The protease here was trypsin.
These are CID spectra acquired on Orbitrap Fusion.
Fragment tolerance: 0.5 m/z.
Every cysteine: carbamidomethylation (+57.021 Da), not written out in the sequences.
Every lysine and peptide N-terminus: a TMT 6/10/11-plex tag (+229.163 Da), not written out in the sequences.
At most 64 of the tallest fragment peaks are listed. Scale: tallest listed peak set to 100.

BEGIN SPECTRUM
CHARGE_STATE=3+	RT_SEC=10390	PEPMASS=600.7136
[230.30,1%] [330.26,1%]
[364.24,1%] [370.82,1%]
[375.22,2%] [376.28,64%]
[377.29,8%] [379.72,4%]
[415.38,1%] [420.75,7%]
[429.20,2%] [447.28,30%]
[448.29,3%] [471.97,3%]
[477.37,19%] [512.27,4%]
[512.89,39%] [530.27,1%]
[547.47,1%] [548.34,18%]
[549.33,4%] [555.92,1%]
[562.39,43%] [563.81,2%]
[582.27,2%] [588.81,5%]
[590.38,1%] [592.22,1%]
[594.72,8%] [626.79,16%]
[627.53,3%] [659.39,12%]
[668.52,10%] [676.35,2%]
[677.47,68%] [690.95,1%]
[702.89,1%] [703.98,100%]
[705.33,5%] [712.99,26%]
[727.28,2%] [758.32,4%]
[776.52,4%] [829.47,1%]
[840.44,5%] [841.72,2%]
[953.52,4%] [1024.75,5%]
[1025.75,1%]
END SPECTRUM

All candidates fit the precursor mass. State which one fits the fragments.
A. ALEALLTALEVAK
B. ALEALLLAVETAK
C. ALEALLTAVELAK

Candidate B: ALEALLLAVETAK. The counts of b and y ions that match are 4 for A, 9 for B and 4 for C.

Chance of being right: 99%
Interpreted peaks: {"376.28": "y1", "377.29": "y1 iso1", "420.75": "b6^2+", "447.28": "y2", "448.29": "y2 iso1", "471.97": "y7-18^2+", "477.37": "b7^2+", "512.89": "b8^2+", "548.34": "y3", "549.33": "y3 iso1", "562.39": "b9^2+", "594.72": "prec-18^3+", "626.79": "b10^2+", "659.39": "y4-18", "668.52": "b11-18^2+", "677.47": "y4 or b11^2+", "703.98": "b12-18^2+", "712.99": "b12^2+", "727.28": "b5", "758.32": "y5-18", "776.52": "y5", "840.44": "b6", "953.52": "b7", "1024.75": "b8", "1025.75": "b8 iso1"}